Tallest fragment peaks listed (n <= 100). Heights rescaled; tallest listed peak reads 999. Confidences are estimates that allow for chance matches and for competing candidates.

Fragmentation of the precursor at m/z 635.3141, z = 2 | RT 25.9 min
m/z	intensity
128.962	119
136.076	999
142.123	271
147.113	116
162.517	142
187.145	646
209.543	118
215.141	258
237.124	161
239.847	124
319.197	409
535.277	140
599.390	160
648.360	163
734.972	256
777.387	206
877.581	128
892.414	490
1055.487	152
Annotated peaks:
* 147.113 = y1+
* 319.197 = y3+
* 535.277 = y5+
* 648.360 = y6+
* 777.387 = y7+
* 892.414 = y8+
* 1055.487 = y9+
* 215.141 = b2+
* 187.145 = a2+
* 136.076 = Imm-Y
Possible sequences: {"LTYDELTDTAK": 0.99}
PTMs: none | Calculated mass: 1268.6136 Da | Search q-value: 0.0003 | Neutral mass: 1268.614 Da

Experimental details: Material from Pyrococcus furiosus was analysed. Sample details: strain: HisOnly; material: His-tag affinity eluate from cell lysate; genotype: plasmid expressing 6xHis-tag only; treatment: pulldown bait: His-tag only (control); time: 12 hours growth; medium: half-strength SME with yeast extract, peptone, pyruvate; setting: 95 °C, anaerobic. Peptides were produced with trypsin as the protease. Spectra from Q Exactive HF.